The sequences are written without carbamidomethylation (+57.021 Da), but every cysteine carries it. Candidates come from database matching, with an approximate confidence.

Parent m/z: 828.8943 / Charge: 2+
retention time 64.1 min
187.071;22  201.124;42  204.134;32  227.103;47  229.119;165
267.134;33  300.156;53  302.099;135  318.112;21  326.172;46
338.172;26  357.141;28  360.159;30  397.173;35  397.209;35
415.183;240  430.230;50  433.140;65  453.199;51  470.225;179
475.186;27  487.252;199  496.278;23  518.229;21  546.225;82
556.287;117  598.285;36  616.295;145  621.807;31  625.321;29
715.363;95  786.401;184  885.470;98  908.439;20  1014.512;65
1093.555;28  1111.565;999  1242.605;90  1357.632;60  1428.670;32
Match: LDADMPEVAVEGPEGK
Certainty: very high
PTMs: none
Theoretical neutral mass: 1655.7713 Da
Mass error: +1.7 ppm
Explained intensity: 94%
Bond coverage: 12 of 15
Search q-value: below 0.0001
Protein: Neuroblast differentiation-associated protein AHNAK isoform X20 (Ahnak, A0A9J7GVT0)
Location: 2282-2297
Measured neutral mass: 1655.774 Da
Residues the ladder does not order: L1-D2, P13-E14, G15-K16
Identified fragments: 1111.565 = y11, 415.183 = b4, 487.252 = y5, 786.401 = y8, 470.225 = y5-NH3, 229.119 = b2, 616.295 = y6, 302.099 = DAD internal, 556.287 = y11^2, 885.470 = y9, 715.363 = y7, 1242.605 = y12, 546.225 = b5, 433.140 = DADM internal, 1014.512 = y10, 1357.632 = y13, 300.156 = b3, 430.230 = y4, 227.103 = PE internal, 326.172 = PEV internal, 201.124 = a2, 598.285 = y6-H2O, 397.209 = PEVA internal, 397.173 = b4-H2O, 1428.670 = y14, 204.134 = y2, 621.807 = y12^2, 625.321 = PEVAVE internal, 1093.555 = y11-H2O, 496.278 = PEVAV internal, 187.071 = DA internal, 518.229 = a5, 318.112 = ADM internal

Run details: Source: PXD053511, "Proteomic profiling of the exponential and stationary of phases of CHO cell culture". Sample origin: Cricetulus griseus. Sample details: strain: CHO-K1GS (non-antibody producing); material: cell pellet; medium: CD FortiCHO with 4 mM L-glutamine; treatment: cycloheximide before harvest; dose: 100 µg/ml for 5 min; time: 96 h (exponential phase). Proteins were cut into peptides with trypsin. Run on Orbitrap Eclipse, fragmented with HCD.